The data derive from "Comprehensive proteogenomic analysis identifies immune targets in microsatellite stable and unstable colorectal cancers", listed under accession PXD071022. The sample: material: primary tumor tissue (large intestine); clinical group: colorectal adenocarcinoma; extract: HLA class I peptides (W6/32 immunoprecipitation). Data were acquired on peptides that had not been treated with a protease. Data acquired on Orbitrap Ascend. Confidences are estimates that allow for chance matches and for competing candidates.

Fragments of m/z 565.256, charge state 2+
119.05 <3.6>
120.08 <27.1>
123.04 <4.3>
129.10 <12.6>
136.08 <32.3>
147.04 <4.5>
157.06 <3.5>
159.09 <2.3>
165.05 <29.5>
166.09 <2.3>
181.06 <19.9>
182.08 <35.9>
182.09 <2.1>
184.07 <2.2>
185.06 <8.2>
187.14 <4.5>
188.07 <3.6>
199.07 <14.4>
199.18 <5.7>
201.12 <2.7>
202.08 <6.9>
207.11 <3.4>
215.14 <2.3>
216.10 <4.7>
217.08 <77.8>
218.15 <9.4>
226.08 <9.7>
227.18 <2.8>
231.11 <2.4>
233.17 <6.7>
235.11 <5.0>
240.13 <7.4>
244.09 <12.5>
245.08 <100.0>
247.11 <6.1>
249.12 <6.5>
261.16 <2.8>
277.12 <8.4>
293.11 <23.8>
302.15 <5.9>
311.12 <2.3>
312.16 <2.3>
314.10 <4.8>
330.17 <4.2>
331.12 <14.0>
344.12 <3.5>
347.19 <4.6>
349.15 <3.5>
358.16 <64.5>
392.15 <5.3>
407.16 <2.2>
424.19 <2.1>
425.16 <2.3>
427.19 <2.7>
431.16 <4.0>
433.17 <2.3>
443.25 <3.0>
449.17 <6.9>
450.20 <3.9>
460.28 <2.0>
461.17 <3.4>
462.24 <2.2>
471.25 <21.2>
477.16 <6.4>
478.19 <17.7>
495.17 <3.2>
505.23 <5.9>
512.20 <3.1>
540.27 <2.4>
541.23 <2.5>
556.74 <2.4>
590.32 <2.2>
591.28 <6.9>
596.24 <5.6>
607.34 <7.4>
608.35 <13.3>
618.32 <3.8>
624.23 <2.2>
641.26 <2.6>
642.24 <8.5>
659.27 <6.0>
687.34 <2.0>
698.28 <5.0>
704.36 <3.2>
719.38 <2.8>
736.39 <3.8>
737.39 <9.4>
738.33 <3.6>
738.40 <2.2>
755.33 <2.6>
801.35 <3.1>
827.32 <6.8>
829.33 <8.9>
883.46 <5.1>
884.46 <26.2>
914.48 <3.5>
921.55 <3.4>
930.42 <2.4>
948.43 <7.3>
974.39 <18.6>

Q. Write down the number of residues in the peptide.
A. Residue count: 9.

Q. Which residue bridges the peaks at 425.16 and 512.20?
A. It works out to 87.04, which fits serine (S) (residue mass 87.03).

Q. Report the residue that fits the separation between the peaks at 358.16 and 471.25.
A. Gap: 113.09 | Match: leucine or isoleucine (L/I) | Residue mass: 113.08

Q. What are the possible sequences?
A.
- DELIFSNEY - 99%

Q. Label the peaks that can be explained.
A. 182.08 is y1, 311.12 is y2, 425.16 is y3, 512.20 is y4, 659.27 is y5, 245.08 is b2, 358.16 is b3, 471.25 is b4, 618.32 is b5, 948.43 is b8, 293.11 is y2-H2O, 407.16 is y3-H2O, 495.17 is y4-NH3, 641.26 is y5-H2O, 642.24 is y5-NH3, 755.33 is y6-NH3, 687.34 is b6-H2O, 930.42 is b8-H2O, 217.08 is a2, 330.17 is a3, 443.25 is a4, 556.74 is p-NH3 2+, 184.07 is internal SN-H2O, 199.18 is internal LI-CO, 202.08 is internal SN, 207.11 is internal FS-CO, 216.10 is internal NE-CO, 226.08 is internal NE-H2O, 227.18 is internal LI, 233.17 is internal IF-CO, 235.11 is internal FS, 244.09 is internal NE, 261.16 is internal IF, 331.12 is internal SNE, 349.15 is internal FSN, 462.24 is internal IFSN, 478.19 is internal FSNE, 120.08 is imm F, 136.08 is imm Y
Probably mixed in: DEFEFLEKA, 2+, precursor 564.27. Ions: 218.15 is y2, 347.19 is y3, 392.15 is b3, 460.28 is y4, 607.34 is y5, 736.39 is y6, 883.46 is y7